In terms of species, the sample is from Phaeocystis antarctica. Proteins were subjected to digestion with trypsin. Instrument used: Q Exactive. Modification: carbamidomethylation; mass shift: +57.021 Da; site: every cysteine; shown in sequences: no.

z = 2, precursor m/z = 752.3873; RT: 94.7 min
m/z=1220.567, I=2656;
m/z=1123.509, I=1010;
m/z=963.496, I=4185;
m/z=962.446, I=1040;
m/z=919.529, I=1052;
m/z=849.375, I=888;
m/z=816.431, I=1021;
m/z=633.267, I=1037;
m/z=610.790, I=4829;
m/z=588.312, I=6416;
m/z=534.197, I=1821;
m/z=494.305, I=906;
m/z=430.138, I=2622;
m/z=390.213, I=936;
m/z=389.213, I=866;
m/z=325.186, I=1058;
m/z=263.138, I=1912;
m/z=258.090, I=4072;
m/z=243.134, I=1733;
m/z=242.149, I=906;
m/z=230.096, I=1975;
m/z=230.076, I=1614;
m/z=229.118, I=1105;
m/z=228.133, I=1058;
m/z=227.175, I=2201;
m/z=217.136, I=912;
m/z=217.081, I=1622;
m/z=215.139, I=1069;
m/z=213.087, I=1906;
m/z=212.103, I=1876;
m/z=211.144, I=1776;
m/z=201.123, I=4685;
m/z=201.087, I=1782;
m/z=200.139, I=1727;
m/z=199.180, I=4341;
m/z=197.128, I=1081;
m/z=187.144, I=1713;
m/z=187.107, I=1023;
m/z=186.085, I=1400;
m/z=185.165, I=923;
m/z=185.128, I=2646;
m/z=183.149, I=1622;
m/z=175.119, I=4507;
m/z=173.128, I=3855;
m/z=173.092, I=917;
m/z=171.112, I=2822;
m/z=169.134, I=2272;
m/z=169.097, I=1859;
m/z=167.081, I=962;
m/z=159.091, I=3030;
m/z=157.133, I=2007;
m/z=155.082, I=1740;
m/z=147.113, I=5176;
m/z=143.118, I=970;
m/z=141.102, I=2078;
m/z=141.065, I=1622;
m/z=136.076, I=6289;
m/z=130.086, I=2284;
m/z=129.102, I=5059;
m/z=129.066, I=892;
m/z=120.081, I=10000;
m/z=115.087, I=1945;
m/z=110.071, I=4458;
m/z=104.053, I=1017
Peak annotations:
120.081  F immonium
129.102  y1-H2O
130.086  y1-NH3
143.118  a2
147.113  y1
159.091  W immonium
171.112  b2
390.213  y3
534.197  int(PCFE)
588.312  y5
610.790  y10++
633.267  int(PCFEV)
816.431  y7
963.496  y8
1220.567  y10
Ranked matches:
- LGIPCFEVPTGWK 0.99
Formula: C71H106N16O18S
Calculated monoisotopic mass: 1502.7592 Da
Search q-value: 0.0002